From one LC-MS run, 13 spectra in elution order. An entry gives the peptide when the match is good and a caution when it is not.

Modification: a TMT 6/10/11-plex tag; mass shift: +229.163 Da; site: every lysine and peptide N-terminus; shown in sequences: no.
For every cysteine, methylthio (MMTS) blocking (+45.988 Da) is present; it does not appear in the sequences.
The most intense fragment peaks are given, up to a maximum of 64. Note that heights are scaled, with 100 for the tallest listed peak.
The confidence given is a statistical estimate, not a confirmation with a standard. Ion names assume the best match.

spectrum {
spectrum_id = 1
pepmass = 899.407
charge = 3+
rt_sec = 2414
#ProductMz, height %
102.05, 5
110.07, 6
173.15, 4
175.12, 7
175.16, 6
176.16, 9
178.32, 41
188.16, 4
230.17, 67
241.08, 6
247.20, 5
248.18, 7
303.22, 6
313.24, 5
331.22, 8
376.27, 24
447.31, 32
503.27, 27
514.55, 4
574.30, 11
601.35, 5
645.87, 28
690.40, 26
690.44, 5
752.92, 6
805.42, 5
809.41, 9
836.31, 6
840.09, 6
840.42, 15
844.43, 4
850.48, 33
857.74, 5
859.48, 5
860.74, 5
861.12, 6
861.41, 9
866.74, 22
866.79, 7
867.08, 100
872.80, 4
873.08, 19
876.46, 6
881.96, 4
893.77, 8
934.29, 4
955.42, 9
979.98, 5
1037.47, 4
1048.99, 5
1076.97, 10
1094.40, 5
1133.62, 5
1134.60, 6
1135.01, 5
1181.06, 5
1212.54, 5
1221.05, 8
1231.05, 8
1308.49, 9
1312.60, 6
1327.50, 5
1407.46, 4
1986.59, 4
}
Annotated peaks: 102.05 -> imm. E, 230.17 -> whole tag, 303.22 -> a1, 331.22 -> b1, 376.27 -> y1, 447.31 -> y2, 503.27 -> b3, 601.35 -> int. DGKA, 645.87 -> y9(2+), 690.40 -> y5, 752.92 -> y11(2+), 805.42 -> y6, 836.31 -> b6-H3PO4, 866.74 -> precursor-H3PO4(3+), 876.46 -> y7, 881.96 -> y13(2+), 934.29 -> b6, 1094.40 -> b8-H3PO4, 1308.49 -> b10-H3PO4
Proposed peptide: TGDCS(ph)DEEVDGKADGADAK
Chance of being right: 0.99
Modifications: phosphorylation on S5 | Chemical formula: C97[13C]12H178N24[15N]3O45PS2 | Share of listed intensity explained: 40% | Bond coverage: 10 of 18 | From protein: Myosin-9 (Myh9, Q8VDD5) | Measured neutral mass: 2695.199 Da

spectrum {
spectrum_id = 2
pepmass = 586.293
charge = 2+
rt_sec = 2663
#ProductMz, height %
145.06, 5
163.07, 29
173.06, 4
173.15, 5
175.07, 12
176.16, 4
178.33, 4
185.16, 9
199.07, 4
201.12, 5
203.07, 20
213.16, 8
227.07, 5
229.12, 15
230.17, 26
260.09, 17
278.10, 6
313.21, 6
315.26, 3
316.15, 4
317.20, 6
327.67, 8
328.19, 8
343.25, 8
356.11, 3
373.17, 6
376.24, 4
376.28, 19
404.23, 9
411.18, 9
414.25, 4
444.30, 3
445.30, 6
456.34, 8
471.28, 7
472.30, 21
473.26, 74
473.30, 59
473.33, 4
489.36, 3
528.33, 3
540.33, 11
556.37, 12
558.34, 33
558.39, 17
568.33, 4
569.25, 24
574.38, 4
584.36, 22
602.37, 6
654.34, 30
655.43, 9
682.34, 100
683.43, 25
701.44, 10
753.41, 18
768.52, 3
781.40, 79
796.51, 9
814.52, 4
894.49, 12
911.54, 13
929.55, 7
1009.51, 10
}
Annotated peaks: 145.06 -> y2-H2O, 163.07 -> y2, 175.07 -> int. DS-CO, 185.16 -> int. IV-CO, 201.12 -> int. LD-CO, 203.07 -> int. DS, 213.16 -> int. IV, 229.12 -> int. LD, 230.17 -> whole tag, 260.09 -> y3-H2O, 278.10 -> y3, 316.15 -> int. LDS, 328.19 -> int. VLD, 373.17 -> y4-H2O, 411.18 -> b1, 414.25 -> b2-H3PO4, 471.28 -> b3-H3PO4, 569.25 -> b3, 584.36 -> b4-H3PO4, 654.34 -> a4, 682.34 -> b4, 683.43 -> b5-H3PO4, 753.41 -> a5, 781.40 -> b5, 796.51 -> b6-H3PO4, 894.49 -> b6, 911.54 -> b7-H3PO4, 1009.51 -> b7
Proposed peptide: T(ph)TGIVLDSG
Chance of being right: 0.95
Modifications: phosphorylation on T1 | Chemical formula: C44[13C]4H84N10[15N]O20P | Share of listed intensity explained: 57% | Bond coverage: 6 of 8 | Measured neutral mass: 1170.571 Da

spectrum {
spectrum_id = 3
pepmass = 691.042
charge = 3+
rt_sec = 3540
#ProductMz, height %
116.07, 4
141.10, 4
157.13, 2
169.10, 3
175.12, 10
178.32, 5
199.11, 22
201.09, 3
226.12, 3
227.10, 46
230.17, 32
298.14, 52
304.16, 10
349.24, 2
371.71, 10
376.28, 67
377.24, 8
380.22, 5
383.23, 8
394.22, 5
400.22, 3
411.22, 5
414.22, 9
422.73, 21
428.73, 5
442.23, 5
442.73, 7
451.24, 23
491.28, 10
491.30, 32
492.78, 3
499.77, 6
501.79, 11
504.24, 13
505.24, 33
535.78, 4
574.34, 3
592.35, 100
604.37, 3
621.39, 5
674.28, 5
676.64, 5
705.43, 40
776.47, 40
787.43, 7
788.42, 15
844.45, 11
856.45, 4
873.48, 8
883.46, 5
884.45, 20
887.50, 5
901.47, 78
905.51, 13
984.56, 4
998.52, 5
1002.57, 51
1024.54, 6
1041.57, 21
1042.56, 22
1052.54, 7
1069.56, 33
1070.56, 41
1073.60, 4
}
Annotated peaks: 141.10 -> int. PA-CO, 169.10 -> int. PA, 199.11 -> int. PE-CO, 201.09 -> int. EA, 226.12 -> int. GPA, 227.10 -> int. PE, 230.17 -> whole tag, 298.14 -> int. APE, 349.24 -> a1, 376.28 -> y1, 377.24 -> b1, 411.22 -> int. PEAI, 491.28 -> b2, 491.30 -> y2, 492.78 -> y7-H2O(2+), 501.79 -> y7(2+), 574.34 -> y3-H2O, 592.35 -> y3, 604.37 -> b3, 705.43 -> y4, 776.47 -> y5, 787.43 -> b5, 844.45 -> b6, 873.48 -> a7, 883.46 -> b7-H2O, 884.45 -> b7-NH3, 887.50 -> y6-H2O, 901.47 -> b7, 905.51 -> y6, 984.56 -> y7-H2O, 998.52 -> b8, 1002.57 -> y7, 1041.57 -> a9, 1042.56 -> a9 13C, 1052.54 -> b9-NH3, 1069.56 -> b9, 1070.56 -> b9 13C, 1073.60 -> y8
Proposed peptide: FNIS(-h2o)NGGPAPEAITDK
Chance of being right: 0.85
Modifications: dehydration on S4 | Chemical formula: C87[13C]8H149N21[15N]2O28 | Share of listed intensity explained: 79% | Bond coverage: 14 of 15 | From protein: Phosphoglucomutase-1 (Pgm1, Q9D0F9) | Measured neutral mass: 2070.104 Da

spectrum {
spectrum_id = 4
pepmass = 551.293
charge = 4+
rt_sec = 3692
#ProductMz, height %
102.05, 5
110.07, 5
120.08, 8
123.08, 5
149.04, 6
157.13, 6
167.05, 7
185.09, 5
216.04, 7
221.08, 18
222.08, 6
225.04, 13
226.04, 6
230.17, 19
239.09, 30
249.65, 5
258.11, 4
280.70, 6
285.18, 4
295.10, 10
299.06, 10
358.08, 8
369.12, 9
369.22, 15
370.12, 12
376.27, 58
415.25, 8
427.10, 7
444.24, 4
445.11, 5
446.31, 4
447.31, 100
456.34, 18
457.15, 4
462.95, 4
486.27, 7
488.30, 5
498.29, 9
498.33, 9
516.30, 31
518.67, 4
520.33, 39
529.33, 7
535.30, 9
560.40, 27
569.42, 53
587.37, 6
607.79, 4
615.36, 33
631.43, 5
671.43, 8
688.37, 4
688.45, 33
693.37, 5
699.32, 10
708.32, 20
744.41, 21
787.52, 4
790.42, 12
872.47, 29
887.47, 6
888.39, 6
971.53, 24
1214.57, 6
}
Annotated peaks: 230.17 -> whole tag, 258.11 -> int. Q(deam)Q, 280.70 -> y3(2+), 376.27 -> y1, 415.25 -> b2, 427.10 -> int. YNS(ph)-H2O, 445.11 -> int. YNS(ph), 447.31 -> y2, 488.30 -> a3, 498.29 -> b3-H2O, 516.30 -> b3, 560.40 -> y3, 587.37 -> a4, 615.36 -> b4, 631.43 -> y4, 688.45 -> y5, 744.41 -> b5, 787.52 -> y6, 872.47 -> b6, 971.53 -> b7
Proposed peptide: GQTVQ(deam)QVYNS(ph)VGALAK
Chance of being right: 0.90
Modifications: deamidation on Q5 and phosphorylation on S10 | Chemical formula: C88[13C]8H159N22[15N]2O32P | Share of listed intensity explained: 49% | Bond coverage: 12 of 15 | Measured neutral mass: 2201.143 Da

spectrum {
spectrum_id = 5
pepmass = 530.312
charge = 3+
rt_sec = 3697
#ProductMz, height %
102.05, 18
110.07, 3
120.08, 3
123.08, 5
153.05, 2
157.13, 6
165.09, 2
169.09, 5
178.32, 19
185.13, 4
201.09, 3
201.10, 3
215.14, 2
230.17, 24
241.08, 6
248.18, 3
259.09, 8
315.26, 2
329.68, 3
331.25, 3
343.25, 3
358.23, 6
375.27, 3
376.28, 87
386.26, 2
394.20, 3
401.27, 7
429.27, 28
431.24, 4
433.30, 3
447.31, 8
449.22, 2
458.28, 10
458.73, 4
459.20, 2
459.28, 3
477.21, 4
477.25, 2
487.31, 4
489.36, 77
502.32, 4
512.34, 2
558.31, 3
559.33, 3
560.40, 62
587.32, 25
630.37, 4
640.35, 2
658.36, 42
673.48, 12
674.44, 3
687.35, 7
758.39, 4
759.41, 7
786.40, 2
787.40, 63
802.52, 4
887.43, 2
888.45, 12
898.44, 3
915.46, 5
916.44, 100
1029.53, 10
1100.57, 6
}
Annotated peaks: 102.05 -> imm. E, 157.13 -> int. LA-CO, 185.13 -> int. LA, 201.09 -> int. EA, 230.17 -> whole tag, 241.08 -> int. EQ(deam)-H2O, 259.09 -> int. EQ(deam), 315.26 -> a1, 343.25 -> b1, 376.28 -> y1, 458.28 -> b2, 489.36 -> y2, 559.33 -> a3, 560.40 -> y3, 587.32 -> b3, 630.37 -> a4, 640.35 -> b4-H2O, 658.36 -> b4, 673.48 -> y4, 759.41 -> a5, 787.40 -> b5, 802.52 -> y5, 888.45 -> a6, 898.44 -> b6-H2O, 916.44 -> b6, 1029.53 -> b7, 1100.57 -> b8
Proposed peptide: LDEAEQ(deam)LALK
Chance of being right: 0.50
Other contenders: LDEAEQ(deam)IALK [0.50]
The sequence fits with Ile and with Leu.
Measured neutral mass: 1587.914 Da

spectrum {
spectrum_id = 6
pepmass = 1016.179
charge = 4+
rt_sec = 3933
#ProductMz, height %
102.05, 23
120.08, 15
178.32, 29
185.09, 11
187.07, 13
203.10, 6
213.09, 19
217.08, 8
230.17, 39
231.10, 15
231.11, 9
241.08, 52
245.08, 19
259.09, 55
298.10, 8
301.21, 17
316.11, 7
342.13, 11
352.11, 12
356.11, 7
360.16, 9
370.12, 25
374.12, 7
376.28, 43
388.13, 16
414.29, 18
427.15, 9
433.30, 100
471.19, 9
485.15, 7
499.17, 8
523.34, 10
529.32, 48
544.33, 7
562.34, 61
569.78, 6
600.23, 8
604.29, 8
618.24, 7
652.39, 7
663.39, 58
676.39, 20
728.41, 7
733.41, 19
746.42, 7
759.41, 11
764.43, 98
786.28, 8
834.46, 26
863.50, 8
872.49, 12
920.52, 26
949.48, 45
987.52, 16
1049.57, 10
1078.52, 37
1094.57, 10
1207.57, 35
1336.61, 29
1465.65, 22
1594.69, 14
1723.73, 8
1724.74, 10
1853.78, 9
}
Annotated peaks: 102.05 -> imm. E, 120.08 -> imm. F, 185.09 -> int. TT-H2O, 187.07 -> int. AD, 203.10 -> int. TT, 213.09 -> int. TE-H2O, 217.08 -> int. TD, 230.17 -> whole tag, 231.10 -> int. TE, 241.08 -> int. EE-H2O, 245.08 -> int. DE, 259.09 -> int. EE, 298.10 -> int. EAD-H2O, 301.21 -> b1, 316.11 -> int. EAD, 356.11 -> int. DEE-H2O, 370.12 -> int. EEE-H2O, 374.12 -> int. DEE, 376.28 -> y1, 388.13 -> int. EEE, 414.29 -> b2, 433.30 -> y2, 529.32 -> b3, 544.33 -> y3-H2O, 562.34 -> y3, 663.39 -> y4, 676.39 -> b4, 733.41 -> b5, 746.42 -> y5-H2O, 764.43 -> y5, 834.46 -> b6, 863.50 -> y6, 920.52 -> y7, 949.48 -> b7, 1049.57 -> y8, 1078.52 -> b8, 1207.57 -> b9, 1336.61 -> b10, 1465.65 -> b11, 1594.69 -> b12, 1723.73 -> b13, 1724.74 -> b13 13C
Proposed peptide: AIDFGTDEEEEEEEFT(ph)EEEADEEEGVTTEGK picked at isotope +1
Chance of being right: 0.99
Modifications: phosphorylation on T16 | Chemical formula: C161[13C]8H253N34[15N]2O77P | Share of listed intensity explained: 83% | Bond coverage: 21 of 30 | From protein: RING-type E3 ubiquitin transferase (Trim63, F8VPZ1) | Measured neutral mass: 4060.687 Da (M+1 peak)

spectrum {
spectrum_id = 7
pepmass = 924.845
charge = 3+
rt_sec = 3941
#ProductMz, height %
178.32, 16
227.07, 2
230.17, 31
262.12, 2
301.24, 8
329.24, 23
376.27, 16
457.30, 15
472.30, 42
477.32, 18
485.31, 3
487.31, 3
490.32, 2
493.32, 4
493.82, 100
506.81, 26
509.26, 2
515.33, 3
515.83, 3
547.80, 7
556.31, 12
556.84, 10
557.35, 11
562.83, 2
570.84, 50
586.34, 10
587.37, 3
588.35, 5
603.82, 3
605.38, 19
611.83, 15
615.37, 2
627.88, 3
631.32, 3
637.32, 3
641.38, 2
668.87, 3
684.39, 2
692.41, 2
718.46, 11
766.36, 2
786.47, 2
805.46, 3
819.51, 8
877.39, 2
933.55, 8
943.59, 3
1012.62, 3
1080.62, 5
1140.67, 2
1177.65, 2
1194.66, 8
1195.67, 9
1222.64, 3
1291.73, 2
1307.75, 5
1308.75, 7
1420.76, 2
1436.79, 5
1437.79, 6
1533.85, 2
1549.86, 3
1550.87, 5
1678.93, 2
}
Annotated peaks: 230.17 -> whole tag, 301.24 -> a1, 329.24 -> b1, 376.27 -> y1, 457.30 -> b2, 472.30 -> b4(2+), 477.32 -> y2, 586.34 -> b3, 587.37 -> y3-H2O, 588.35 -> y3-NH3, 605.38 -> y3, 615.37 -> int. QEK, 718.46 -> y4, 819.51 -> y5, 933.55 -> y6, 943.59 -> b4, 1080.62 -> y7, 1177.65 -> y8-NH3, 1194.66 -> y8, 1195.67 -> y8 13C, 1307.75 -> y9, 1308.75 -> y9 13C, 1436.79 -> y10, 1437.79 -> y10 13C, 1549.86 -> y11, 1550.87 -> y11 13C
Proposed peptide: VQEKCQLEINFNTLQTK picked at isotope +3
Chance of being right: 0.85
Other contenders: VQEKCQ(deam)LEINFNTLQTK picked at isotope +2 [0.10]
The 1 Da shift has two readings: isotope or deamidation.
Modifications: only the fixed ones | Chemical formula: C113[13C]12H208N27[15N]3O35S2 | Share of listed intensity explained: 46% | Bond coverage: 15 of 16 | Measured neutral mass: 2771.513 Da (M+3 peak)

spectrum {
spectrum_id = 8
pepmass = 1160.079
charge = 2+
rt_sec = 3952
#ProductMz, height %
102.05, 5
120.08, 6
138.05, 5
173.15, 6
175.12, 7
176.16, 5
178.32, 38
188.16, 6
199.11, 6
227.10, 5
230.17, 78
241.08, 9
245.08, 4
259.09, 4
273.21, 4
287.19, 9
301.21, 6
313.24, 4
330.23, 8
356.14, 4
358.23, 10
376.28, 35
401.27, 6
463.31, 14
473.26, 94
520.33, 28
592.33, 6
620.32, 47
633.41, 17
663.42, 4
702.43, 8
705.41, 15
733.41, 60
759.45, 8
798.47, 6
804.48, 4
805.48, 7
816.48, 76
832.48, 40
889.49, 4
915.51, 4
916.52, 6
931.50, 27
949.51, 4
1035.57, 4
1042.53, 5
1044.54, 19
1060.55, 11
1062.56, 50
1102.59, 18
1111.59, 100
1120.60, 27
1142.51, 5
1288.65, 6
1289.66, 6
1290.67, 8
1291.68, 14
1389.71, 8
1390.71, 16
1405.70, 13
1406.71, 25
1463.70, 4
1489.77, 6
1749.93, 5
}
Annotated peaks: 102.05 -> imm. E, 120.08 -> imm. F, 230.17 -> whole tag, 245.08 -> int. EN(deam), 287.19 -> b1, 330.23 -> a2, 358.23 -> b2, 376.28 -> y1, 463.31 -> y2, 473.26 -> b3, 520.33 -> y3, 592.33 -> a4, 620.32 -> b4, 633.41 -> y4, 702.43 -> y5-H3PO4, 705.41 -> a5, 733.41 -> b5, 759.45 -> y6-H3PO4, 804.48 -> a6, 816.48 -> y7-H3PO4, 832.48 -> b6, 915.51 -> b7-H2O, 931.50 -> y8-H3PO4, 1060.55 -> y9-H3PO4, 1062.56 -> b8, 1288.65 -> y11-H3PO4, 1289.66 -> y11-H3PO4 13C, 1290.67 -> b10, 1389.71 -> y12-H3PO4, 1405.70 -> b11
Proposed peptide: GADFLVTEVEN(deam)GGS(ph)LGSK
Chance of being right: 0.90
Modifications: deamidation on N11 and phosphorylation on S14 | Chemical formula: C92[13C]8H162N21[15N]2O37P | Share of listed intensity explained: 64% | Bond coverage: 13 of 17 | From protein: Pyruvate kinase PKM (Pkm, P52480) | Measured neutral mass: 2318.143 Da

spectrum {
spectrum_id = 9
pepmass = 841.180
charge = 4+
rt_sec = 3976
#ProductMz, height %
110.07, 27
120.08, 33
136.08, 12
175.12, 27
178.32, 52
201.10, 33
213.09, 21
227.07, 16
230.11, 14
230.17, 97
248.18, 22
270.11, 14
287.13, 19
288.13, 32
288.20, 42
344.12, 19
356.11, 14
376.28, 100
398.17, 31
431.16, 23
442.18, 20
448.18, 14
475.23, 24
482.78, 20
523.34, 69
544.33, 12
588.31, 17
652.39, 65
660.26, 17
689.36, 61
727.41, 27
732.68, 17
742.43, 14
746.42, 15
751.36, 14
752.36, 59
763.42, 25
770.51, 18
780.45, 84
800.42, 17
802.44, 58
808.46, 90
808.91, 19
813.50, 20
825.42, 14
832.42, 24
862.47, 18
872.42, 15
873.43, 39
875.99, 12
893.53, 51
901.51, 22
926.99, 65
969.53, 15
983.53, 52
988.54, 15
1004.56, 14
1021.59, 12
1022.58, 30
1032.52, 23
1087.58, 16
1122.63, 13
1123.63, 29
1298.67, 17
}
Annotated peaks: 136.08 -> imm. Y, 175.12 -> y1, 230.17 -> whole tag, 270.11 -> int. PDG, 287.13 -> y2-NH3, 398.17 -> int. PDGQ, 475.23 -> y4, 544.33 -> b4, 588.31 -> y5, 689.36 -> y6, 802.44 -> y7, 862.47 -> b13-H3PO4(2+), 901.51 -> y8, 926.99 -> b14-H3PO4(2+), 983.53 -> b15-H3PO4(2+), 1032.52 -> b15(2+), 1298.67 -> y12
Proposed peptide: ATAAS(ph)SSSLEKSYELPDGQVITIGNER
Chance of being right: 0.50
Other contenders: ATAASS(ph)SSLEKSYELPDGQVITIGNER [0.20]; ATAASSS(ph)SLEKSYELPDGQVITIGNER [0.05]
The fragments leave the site open.
Measured neutral mass: 3360.691 Da

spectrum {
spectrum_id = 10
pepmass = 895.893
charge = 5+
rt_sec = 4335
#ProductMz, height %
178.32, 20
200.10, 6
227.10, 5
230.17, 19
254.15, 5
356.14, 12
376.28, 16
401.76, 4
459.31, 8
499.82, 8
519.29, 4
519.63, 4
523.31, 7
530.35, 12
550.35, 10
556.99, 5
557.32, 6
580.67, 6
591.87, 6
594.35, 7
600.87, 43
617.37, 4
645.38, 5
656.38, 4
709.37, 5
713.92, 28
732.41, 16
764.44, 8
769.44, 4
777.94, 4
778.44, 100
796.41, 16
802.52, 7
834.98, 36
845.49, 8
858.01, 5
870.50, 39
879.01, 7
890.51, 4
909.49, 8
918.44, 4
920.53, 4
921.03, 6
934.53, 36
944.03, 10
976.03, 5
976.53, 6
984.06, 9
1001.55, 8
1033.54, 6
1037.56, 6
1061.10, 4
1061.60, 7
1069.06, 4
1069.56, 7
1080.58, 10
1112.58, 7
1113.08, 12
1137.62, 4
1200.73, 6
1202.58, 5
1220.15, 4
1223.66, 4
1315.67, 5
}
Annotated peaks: 200.10 -> int. AQ, 227.10 -> int. PE, 230.17 -> whole tag, 356.14 -> int. PEE, 376.28 -> y1, 401.76 -> b3(2+), 459.31 -> y2-CH4SO, 499.82 -> b5(2+), 523.31 -> y2, 530.35 -> y3-CH4SO, 550.35 -> b6(2+), 591.87 -> b7-H2O(2+), 594.35 -> y3, 600.87 -> b7(2+), 645.38 -> y4-CH4SO, 709.37 -> y4, 713.92 -> b9(2+), 732.41 -> y5-CH4SO, 769.44 -> b10-H2O(2+), 778.44 -> b10(2+), 796.41 -> y5, 802.52 -> b3, 834.98 -> b11(2+), 845.49 -> y6-CH4SO, 870.50 -> b12(2+), 909.49 -> y6, 934.53 -> b13(2+), 944.03 -> y14-CH4SO(2+), 976.03 -> y14(2+), 976.53 -> y14(2+) 13C, 984.06 -> b14(2+), 1001.55 -> y15-CH4SO(2+), 1033.54 -> y15(2+), 1061.10 -> b16-H2O(2+), 1061.60 -> b16-NH3(2+), 1069.06 -> y16(2+), 1069.56 -> y16(2+) 13C, 1080.58 -> y17-CH4SO(2+), 1112.58 -> y17(2+), 1113.08 -> y17(2+) 13C, 1200.73 -> b7
Proposed peptide: QSKPVTTPEEIAQVATISAN(deam)GDKDIGNIISDAM(ox)K
Chance of being right: 0.90
Other contenders: QSKPVTTPEEIAQVATISANGDKDIGN(deam)IISDAM(ox)K [0.05]
The fragments leave the site open.
Modifications: deamidation on N20 and oxidation on M33 | Chemical formula: C182[13C]16H332N44[15N]4O65S | Share of listed intensity explained: 82% | Bond coverage: 20 of 33 | From protein: 60 kDa heat shock protein, mitochondrial (Hspd1, P63038) | Measured neutral mass: 4474.429 Da

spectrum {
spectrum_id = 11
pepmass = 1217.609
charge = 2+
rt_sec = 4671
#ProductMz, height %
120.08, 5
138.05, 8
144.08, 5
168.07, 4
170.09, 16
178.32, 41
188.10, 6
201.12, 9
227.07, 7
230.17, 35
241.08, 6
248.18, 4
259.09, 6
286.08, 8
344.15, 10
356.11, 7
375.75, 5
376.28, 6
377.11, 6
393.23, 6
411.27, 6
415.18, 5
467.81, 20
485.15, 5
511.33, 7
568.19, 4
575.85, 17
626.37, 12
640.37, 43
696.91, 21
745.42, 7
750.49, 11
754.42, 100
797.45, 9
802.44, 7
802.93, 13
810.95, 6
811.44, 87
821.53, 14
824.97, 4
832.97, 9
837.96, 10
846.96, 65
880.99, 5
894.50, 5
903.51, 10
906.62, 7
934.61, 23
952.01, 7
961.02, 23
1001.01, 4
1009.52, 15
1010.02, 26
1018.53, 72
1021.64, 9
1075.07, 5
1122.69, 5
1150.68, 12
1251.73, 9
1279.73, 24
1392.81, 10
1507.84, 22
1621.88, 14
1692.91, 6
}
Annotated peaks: 201.12 -> int. IS, 230.17 -> whole tag, 241.08 -> int. EE-H2O, 259.09 -> int. EE, 393.23 -> b1, 696.91 -> b8(2+), 745.42 -> b9-H2O(2+), 750.49 -> b2, 754.42 -> b9(2+), 802.44 -> b10-H2O(2+), 802.93 -> b10-NH3(2+), 811.44 -> b10(2+), 821.53 -> b3, 837.96 -> b11-H2O(2+), 846.96 -> b11(2+), 894.50 -> b12-H2O(2+), 903.51 -> b12(2+), 906.62 -> a4, 934.61 -> b4, 952.01 -> b13-NH3(2+), 1009.52 -> b14-NH3(2+), 1010.02 -> b14-NH3(2+) 13C, 1021.64 -> b5, 1122.69 -> a6, 1150.68 -> b6, 1251.73 -> a7, 1279.73 -> b7, 1392.81 -> b8, 1507.84 -> b9, 1621.88 -> b10, 1692.91 -> b11
Proposed peptide: YKAISEELDNALNDIT(ph)S
Chance of being right: 0.85
Other contenders: YKAISEELDNALNDITS(ph) [0.10]
The fragments leave the site open.
Modifications: phosphorylation on T16 | Chemical formula: C97[13C]8H171N22[15N]2O39P | Share of listed intensity explained: 60% | Bond coverage: 12 of 16 | From protein: Tropomyosin beta chain (Tpm2, P58774) | Measured neutral mass: 2433.203 Da

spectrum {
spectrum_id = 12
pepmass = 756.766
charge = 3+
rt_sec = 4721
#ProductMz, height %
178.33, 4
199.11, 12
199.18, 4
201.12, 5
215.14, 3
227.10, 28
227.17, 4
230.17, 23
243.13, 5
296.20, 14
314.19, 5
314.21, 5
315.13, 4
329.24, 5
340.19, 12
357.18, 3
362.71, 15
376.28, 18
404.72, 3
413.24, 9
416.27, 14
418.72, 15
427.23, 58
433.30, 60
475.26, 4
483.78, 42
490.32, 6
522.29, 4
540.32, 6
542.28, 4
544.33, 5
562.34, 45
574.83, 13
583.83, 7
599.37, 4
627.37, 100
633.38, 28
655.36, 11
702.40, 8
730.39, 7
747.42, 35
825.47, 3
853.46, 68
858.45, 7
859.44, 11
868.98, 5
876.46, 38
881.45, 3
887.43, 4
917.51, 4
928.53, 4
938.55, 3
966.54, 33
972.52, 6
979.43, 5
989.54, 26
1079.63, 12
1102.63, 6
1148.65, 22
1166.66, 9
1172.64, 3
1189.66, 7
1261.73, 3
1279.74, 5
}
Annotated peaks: 199.11 -> int. PE-CO, 199.18 -> int. LL-CO, 201.12 -> int. LS, 215.14 -> int. EL-CO, 227.10 -> int. PE, 227.17 -> int. LL, 230.17 -> whole tag, 243.13 -> int. EL, 296.20 -> int. LLS-H2O, 314.21 -> int. LLS, 315.13 -> int. Q(deam)NA, 329.24 -> b1, 340.19 -> int. PEL, 357.18 -> int. LQ(deam)N, 376.28 -> y1, 416.27 -> b2, 433.30 -> y2, 544.33 -> y3-H2O, 562.34 -> y3, 599.37 -> a4, 627.37 -> b4, 633.38 -> y4, 730.39 -> y5-NH3, 747.42 -> y5, 825.47 -> a6, 853.46 -> b6, 858.45 -> y6-H2O, 859.44 -> y6-NH3, 876.46 -> y6, 938.55 -> a7, 966.54 -> b7, 972.52 -> y7-NH3, 989.54 -> y7, 1079.63 -> b8, 1102.63 -> y8, 1148.65 -> b9-H2O, 1166.66 -> b9, 1172.64 -> y9-NH3, 1189.66 -> y9, 1261.73 -> b10-H2O, 1279.74 -> b10
Proposed peptide: VSPNPELLSLLQ(deam)NAEGK
Chance of being right: 0.98
Modifications: deamidation on Q12 | Chemical formula: C95[13C]8H172N22[15N]2O32 | Share of listed intensity explained: 75% | Bond coverage: 14 of 16 | From protein: Synaptopodin-2 (Synpo2, Q91YE8) | Measured neutral mass: 2267.276 Da

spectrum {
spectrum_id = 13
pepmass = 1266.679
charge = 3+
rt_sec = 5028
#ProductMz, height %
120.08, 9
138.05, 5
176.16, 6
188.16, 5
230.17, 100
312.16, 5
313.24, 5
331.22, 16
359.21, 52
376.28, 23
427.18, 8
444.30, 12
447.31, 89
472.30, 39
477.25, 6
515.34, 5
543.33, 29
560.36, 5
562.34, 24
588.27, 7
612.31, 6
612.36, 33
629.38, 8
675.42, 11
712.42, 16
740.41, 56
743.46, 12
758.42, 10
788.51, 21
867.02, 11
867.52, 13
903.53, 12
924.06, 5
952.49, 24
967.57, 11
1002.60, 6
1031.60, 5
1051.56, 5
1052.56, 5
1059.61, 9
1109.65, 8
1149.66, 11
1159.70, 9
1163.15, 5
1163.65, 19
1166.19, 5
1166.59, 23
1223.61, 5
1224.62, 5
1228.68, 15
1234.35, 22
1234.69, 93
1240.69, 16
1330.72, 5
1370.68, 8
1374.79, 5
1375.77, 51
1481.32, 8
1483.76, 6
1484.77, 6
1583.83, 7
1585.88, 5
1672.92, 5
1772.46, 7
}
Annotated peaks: 120.08 -> imm. F, 230.17 -> whole tag, 312.16 -> int. PDV, 331.22 -> a1, 359.21 -> b1, 376.28 -> y1, 427.18 -> int. PDVD, 444.30 -> a2, 447.31 -> y2, 472.30 -> b2, 515.34 -> a3, 543.33 -> b3, 562.34 -> y3, 588.27 -> int. PEFVD, 612.36 -> b4-H2O, 675.42 -> y4, 740.41 -> b5-H2O, 758.42 -> b5, 788.51 -> y5, 867.02 -> y11(2+), 867.52 -> y11(2+) 13C, 903.53 -> y6, 952.49 -> b7-H2O, 1002.60 -> y7, 1051.56 -> b8-H2O, 1052.56 -> b8-H2O 13C, 1163.15 -> b19-H3PO4(2+), 1166.59 -> b9-H2O, 1223.61 -> b10-H2O, 1224.62 -> b10-H2O 13C, 1370.68 -> b11-H2O, 1375.77 -> y10, 1483.76 -> b12-H2O, 1484.77 -> b12-H2O 13C
Proposed peptide: ELASQPDVDGFLVGGAS(ph)LKPEFVDIIN(deam)AK
Chance of being right: 0.90
Modifications: phosphorylation on S17 and deamidation on N27 | Chemical formula: C161[13C]12H277N35[15N]3O54P | Share of listed intensity explained: 68% | Bond coverage: 13 of 28 | From protein: Triosephosphate isomerase (Tpi1, P17751) | Measured neutral mass: 3797.015 Da

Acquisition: Species of origin: Mus musculus. Sample conditions: strain: C57BL/6J; material: quadriceps muscle; extract: TiO2 phosphopeptide enrichment (acetyl-lysine flow-through); sex: female; mixed groups: young, aged, aged + Corylin, pooled reference. The peptides come from proteins digested with trypsin. The measurements were made on Orbitrap Fusion Lumos.